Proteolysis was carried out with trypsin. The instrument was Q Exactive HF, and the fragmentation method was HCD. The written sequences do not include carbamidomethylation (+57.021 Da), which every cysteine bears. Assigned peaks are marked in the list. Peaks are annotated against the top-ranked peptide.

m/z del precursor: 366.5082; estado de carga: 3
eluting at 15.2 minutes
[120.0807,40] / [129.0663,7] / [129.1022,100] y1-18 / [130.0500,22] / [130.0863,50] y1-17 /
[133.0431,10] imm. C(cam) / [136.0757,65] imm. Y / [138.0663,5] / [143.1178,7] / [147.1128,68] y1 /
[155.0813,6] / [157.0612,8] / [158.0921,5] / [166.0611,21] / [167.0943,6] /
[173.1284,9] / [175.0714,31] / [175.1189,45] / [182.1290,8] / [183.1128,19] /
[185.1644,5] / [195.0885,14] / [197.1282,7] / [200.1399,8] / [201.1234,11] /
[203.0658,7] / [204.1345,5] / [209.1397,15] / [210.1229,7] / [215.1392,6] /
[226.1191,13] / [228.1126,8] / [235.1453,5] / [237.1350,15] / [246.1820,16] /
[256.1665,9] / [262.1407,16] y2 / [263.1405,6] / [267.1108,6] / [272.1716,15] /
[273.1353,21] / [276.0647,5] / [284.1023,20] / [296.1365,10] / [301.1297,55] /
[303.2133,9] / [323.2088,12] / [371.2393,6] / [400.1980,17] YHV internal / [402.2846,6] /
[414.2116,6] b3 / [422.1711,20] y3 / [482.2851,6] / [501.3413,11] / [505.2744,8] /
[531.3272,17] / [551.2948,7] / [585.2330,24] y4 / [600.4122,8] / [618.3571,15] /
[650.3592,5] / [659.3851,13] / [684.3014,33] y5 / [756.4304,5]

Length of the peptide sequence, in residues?
8 residues in total.

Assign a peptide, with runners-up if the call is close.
{"IYHVYCDK": "high, 99%"}

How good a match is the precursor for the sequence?
Against the calculated m/z of 366.5077, the error is +1.5 ppm.